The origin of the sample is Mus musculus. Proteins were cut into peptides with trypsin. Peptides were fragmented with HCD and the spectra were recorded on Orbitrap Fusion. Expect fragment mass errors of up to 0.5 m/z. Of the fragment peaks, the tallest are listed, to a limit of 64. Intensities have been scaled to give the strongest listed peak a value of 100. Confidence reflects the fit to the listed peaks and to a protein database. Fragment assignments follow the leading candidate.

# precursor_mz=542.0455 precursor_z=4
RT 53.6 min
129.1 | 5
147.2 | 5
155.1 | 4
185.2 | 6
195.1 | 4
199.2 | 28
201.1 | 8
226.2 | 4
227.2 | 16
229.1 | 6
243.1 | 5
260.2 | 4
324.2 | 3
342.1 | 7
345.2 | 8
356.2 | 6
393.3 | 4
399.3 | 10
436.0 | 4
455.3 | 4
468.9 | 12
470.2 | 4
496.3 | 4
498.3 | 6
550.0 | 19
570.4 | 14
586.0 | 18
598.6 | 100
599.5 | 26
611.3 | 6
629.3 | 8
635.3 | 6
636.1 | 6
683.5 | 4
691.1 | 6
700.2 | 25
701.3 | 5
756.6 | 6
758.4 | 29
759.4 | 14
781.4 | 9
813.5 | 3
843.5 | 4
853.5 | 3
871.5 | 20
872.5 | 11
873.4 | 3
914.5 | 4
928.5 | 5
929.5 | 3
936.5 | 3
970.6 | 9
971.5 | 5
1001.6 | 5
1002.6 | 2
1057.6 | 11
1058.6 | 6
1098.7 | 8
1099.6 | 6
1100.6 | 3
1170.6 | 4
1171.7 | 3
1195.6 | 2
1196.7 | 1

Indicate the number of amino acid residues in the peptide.
Its length is 20 residues.

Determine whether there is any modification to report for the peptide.
None to report.

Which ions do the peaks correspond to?
147.2 y1 +K | 260.2 y2 +L | 199.2 y3++ +H | 498.3 y4 +T | 700.2 y6 +TT | 813.5 y7 +L | 914.5 y8 +T | 1001.6 y9 +S | 1098.7 y10 +P | 550.0 y10++ | 1195.6 y11 +P | 598.6 y11++ | 399.3 y11+++ | 195.1 b2 +GH | 342.1 b3 +F | 629.3 b6 +SSL | 758.4 b7 +E | 871.5 b8 +L | 970.6 b9 +V | 129.1 y1-H2O | 683.5 y6-NH3 | 324.2 b3-H2O | 611.3 b6-H2O | 853.5 b8-H2O | 843.5 a8 | 701.3 y6 M+1 | 759.4 b7 M+1 | 872.5 b8 M+1 | 971.5 b9 M+1 | 1002.6 y9 M+1 | 1099.6 y10 M+1 | 1196.7 y11 M+1

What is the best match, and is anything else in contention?
GHFSSLELVPPSTLTTTHLK
Conf.: almost certain, 99%

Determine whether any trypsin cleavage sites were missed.
None were missed.

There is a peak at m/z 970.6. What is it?
The signal at m/z 970.6 corresponds to b9, namely the first 9 residues (GHFSSLELV), charge 1+.

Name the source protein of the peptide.
Microtubule-actin cross-linking factor 1, isoforms 1/2/3/4 (Macf1, Q9QXZ0), residues 530 to 549.

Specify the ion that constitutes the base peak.
Ion y11++ is the peak at m/z 598.6: the last 11 residues (PPSTLTTTHLK), charge 2+.